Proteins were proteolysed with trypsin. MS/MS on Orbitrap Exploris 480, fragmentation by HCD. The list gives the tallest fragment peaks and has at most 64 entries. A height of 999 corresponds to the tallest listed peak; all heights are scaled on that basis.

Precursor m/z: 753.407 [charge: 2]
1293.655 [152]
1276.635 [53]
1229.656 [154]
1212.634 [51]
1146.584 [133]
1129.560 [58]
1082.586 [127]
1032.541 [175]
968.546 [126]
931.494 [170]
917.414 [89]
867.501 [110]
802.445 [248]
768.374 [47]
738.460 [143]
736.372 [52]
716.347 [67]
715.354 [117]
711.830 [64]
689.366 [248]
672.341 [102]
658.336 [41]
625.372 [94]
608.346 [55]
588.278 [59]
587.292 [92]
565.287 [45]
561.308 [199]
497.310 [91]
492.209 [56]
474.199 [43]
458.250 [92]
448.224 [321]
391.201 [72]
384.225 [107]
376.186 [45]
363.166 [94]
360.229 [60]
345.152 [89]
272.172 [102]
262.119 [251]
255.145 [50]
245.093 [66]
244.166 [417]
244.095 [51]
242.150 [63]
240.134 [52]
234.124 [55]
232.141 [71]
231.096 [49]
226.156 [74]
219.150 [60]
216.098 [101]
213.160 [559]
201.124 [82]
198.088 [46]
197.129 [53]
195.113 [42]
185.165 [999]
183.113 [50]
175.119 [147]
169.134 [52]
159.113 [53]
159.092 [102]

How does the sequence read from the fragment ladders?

The 2+ precursor ion, m/z 753.407, has neutral mass 1504.799 Da.

For the y series, read from the C-terminus and start from water plus a proton (19.018):
y2 244.166: +225.148 = a gap that could be K + P
y3 391.201: +147.035 = M(+15.99)
y4 448.224: +57.023 = G
y5 561.308: +113.084 = L/I
y6 689.366: +128.058 = Q
y7 802.445: +113.079 = L/I
y8 931.494: +129.049 = E
y9 1032.541: +101.047 = T
y10 1146.584: +114.043 = N
y11 1293.655: +147.071 = F
End of the y ladder to MH+: 212.15 = a gap that could be L/I + V

Starting from a proton (1.007), the b series reads from the N-terminus:
b2 213.160: +212.153 = a gap that could be L/I + V
b3 360.229: +147.069 = F

Together the steps give [gap 212.153]FNTELQLGM[Oxidation][gap 225.148], with each open stretch written as its mass. I and L are not distinguished.

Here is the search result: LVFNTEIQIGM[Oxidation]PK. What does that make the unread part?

LV weighs 212.152, for the gap of 212.153.
PK weighs 225.148, for the gap of 225.148.
Its calculated mass is 1504.796 Da, and the precursor gives 1504.799.

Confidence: secure
Assignments: y2 = 244.17 | y3 = 391.20 | y4 = 448.22 | y5 = 561.31 | y6 = 689.37 | y7 = 802.45 | y8 = 931.49 | y9 = 1032.54 | y10 = 1146.58 | y11 = 1293.66 | b2 = 213.16 | b3 = 360.23 | y2-H2O = 226.16 | y4-CH4SO = 384.23 | y5-CH4SO = 497.31 | y6-CH4SO = 625.37 | y6-NH3 = 672.34 | y8-CH4SO = 867.50 | y9-CH4SO = 968.55 | y10-CH4SO = 1082.59 | y10-NH3 = 1129.56 | y10-NH3++ = 565.29 | y11-CH4SO = 1229.66 | y11-NH3 = 1276.64 | a2 = 185.17 | internal-NT-H2O = 198.09 | internal-NT = 216.10 | internal-TE = 231.10 | internal-FN-CO = 234.12 | internal-IQ = 242.15 | internal-FN = 262.12 | internal-FNT = 363.17 | internal-FNTE = 492.21